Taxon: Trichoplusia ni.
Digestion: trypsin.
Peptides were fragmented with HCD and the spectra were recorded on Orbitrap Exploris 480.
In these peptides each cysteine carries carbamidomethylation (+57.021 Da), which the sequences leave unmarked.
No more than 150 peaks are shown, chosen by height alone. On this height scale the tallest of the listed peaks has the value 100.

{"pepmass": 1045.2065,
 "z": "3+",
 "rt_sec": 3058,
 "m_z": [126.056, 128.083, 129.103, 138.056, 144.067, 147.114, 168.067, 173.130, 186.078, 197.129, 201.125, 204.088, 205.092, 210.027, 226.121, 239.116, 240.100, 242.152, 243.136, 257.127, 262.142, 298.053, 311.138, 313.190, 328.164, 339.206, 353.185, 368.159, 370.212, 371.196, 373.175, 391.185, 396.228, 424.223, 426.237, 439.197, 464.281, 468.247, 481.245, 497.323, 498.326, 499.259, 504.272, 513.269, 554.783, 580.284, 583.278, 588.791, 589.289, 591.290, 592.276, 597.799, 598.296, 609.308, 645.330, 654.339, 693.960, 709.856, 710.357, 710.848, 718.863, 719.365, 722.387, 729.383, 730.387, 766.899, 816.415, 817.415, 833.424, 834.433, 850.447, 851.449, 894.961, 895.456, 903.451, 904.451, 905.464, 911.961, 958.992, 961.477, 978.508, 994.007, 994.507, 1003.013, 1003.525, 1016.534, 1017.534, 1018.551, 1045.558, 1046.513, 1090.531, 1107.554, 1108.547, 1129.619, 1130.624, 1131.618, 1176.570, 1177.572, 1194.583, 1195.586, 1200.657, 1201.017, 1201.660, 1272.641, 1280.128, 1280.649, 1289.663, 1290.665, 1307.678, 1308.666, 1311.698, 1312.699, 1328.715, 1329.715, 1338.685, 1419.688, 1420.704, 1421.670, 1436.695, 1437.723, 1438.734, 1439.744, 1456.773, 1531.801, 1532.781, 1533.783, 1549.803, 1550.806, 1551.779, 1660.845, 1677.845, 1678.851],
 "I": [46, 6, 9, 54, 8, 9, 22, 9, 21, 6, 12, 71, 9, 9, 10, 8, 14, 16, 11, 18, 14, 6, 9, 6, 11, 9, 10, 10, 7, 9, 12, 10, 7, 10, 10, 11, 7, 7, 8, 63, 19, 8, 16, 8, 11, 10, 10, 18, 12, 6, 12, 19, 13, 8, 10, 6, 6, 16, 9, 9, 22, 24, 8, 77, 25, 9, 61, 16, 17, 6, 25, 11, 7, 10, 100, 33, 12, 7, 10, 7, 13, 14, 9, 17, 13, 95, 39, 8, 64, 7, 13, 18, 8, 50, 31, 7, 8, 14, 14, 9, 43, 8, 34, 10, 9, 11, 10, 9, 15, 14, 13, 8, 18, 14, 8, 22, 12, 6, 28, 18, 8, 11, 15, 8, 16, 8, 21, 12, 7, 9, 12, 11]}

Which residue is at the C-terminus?
K = lysine.

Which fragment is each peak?
y8+ 903.451, y9+ 1016.534, y6+ 729.383, y7+ 816.415, y10+ 1129.619, y11+ 1200.657, y9+ isotope 1017.534, y11+ isotope 1201.660, y8+ isotope 904.451, y10+ isotope 1130.624, b7+ 850.447, y6+ isotope 730.387, b12++ isotope 719.365, b12-NH3+ 1419.688, b12++ 718.863, b13+ 1549.803, b10++ 597.799, b10-H2O++ 588.791, int. QQ 257.127, b9+ 1107.554, y12+ 1328.715, y25-H2O++ 1437.723, b17++ 1003.013, b7-NH3+ 833.424, b13-NH3+ 1532.781, b12-H2O++ 709.856, y4+ 504.272, b2+ 242.152, y7+ isotope 817.415, y13+ 1456.773, b11+ 1307.678, b17-H2O++ 994.007, b10+ 1194.583, b10-NH3+ 1177.572, y2+ 262.142, y12+ isotope 1329.715, b9-NH3+ 1090.531, b10++ isotope 598.296, b8+ 978.508, y12-NH3+ 1311.698, b10-H2O++ isotope 589.289, b14+ 1677.845, y3-H2O+ 373.175, b13+ isotope 1550.806, int. SL 201.125, b5-NH3+ 592.276, int. QQA 328.164, int. EL 243.136, b14+ isotope 1678.851, y13-NH3+ 1439.744, b7+ isotope 851.449, int. PQ 226.121, int. SPQL 426.237, int. PQLED 583.278, y3+ 391.185, b11-H2O+ 1289.663, int. THE 368.159, b15-NH3++ isotope 895.456, b6-NH3++ 353.185, b11-H2O++ 645.330, b17-H2O++ isotope 994.507, b12-H2O++ isotope 710.357, b13-NH3++ 766.899, y1-H2O+ 129.103, y1+ 147.114, b14-NH3+ 1660.845, b11-H2O+ isotope 1290.665, b10+ isotope 1195.586, int. SL-CO 173.130, int. ELQ 371.196, int. PQL 339.206, b10-H2O+ 1176.570, b13-H2O+ 1531.801, y12-NH3+ isotope 1312.699, int. TH 239.116, b8-NH3++ 481.245, b5+ 609.308, b13-NH3+ isotope 1533.783, int. ELQQ 499.259, b6+ 722.387, y10+ 2nd isotope 1131.618, int. LQQ 370.212, b15-NH3++ 894.961, int. PQLE 468.247, b8-NH3+ 961.477, int. QAI 313.190, b5-H2O+ 591.290, b11++ 654.339, b7-NH3+ isotope 834.433

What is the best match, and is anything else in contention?
QLTHELQQESLELQQQAIISSPQLEDK (almost certain, 99%)